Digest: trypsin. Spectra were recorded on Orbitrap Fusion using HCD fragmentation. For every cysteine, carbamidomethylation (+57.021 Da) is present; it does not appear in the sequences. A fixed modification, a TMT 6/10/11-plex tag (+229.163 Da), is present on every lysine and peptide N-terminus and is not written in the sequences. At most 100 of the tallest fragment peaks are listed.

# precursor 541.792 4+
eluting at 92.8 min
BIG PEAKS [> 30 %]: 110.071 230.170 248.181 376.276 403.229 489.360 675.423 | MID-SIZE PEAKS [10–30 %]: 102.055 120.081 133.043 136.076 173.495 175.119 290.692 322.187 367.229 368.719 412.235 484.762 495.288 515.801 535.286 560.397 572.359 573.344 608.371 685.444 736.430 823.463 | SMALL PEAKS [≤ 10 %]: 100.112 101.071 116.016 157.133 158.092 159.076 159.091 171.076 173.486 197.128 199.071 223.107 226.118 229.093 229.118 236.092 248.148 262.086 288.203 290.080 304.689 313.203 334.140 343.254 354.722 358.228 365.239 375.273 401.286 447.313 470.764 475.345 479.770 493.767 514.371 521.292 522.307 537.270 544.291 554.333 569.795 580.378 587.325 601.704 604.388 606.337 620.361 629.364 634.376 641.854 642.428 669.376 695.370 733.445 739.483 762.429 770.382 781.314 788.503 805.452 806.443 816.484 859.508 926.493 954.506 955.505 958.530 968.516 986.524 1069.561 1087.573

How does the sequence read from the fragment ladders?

In neutral form, the 4+ precursor at m/z 541.792 has a mass of 2163.139 Da.

In the y series, reading runs from the C-terminus and begins at water plus a proton (19.018):
y1 376.276: +357.258 = K(+229.16)
y2 489.360: +113.084 = L/I
y3 560.397: +71.037 = A
y4 675.423: +115.026 = D
y5 788.503: +113.080 = L/I
Last y ion to MH+: 1375.64 = a stretch that the mass alone does not identify

Here is the b series, read from the N-terminus and starting from a proton (1.007):
b1 367.229: +366.222 = H with the terminal +229.16
b2 495.288: +128.059 = Q
b3 608.371: +113.083 = L/I
b4 736.430: +128.059 = Q
b5 823.463: +87.033 = S
b6 986.524: +163.061 = Y
b7 1087.573: +101.049 = T

Across the two ladders, b 1087.573 to the complement of y 788.503: 289.08 = possibly C(+57.02) + E

Putting the steps together: HQLQSYT<gap 289.08>LDALK. This is not a full sequence. Read L as L or I.

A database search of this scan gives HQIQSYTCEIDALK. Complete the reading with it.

C(+57.02)E weighs 289.073, for the gap of 289.08.
Whole peptide: calculated 2163.140 Da, measured 2163.139.

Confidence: very strong, 99%
Annotation: 101.071 immonium Q, 102.055 immonium E, 110.071 immonium H, 133.043 immonium C(cam), 136.076 immonium Y, 229.118 int(ID), 230.170 intact tag, 248.148 b_2++, 262.086 int(TC), 290.080 int(CE), 304.689 b_3++, 367.229 b_1, 368.719 b_4++, 376.276 y_1, 403.229 b_5-H2O++, 412.235 b_5++, 484.762 b_6-H2O++, 489.360 y_2, 493.767 b_6++, 495.288 b_2, 535.286 b_7-H2O++, 544.291 b_7++, 560.397 y_3, 580.378 a_3, 608.371 b_3, 675.423 y_4, 736.430 b_4, 770.382 y_11-NH3++, 788.503 y_5, 805.452 b_5-H2O, 806.443 b_5-NH3, 823.463 b_5, 958.530 a_6, 968.516 b_6-H2O, 986.524 b_6, 1069.561 b_7-H2O, 1087.573 b_7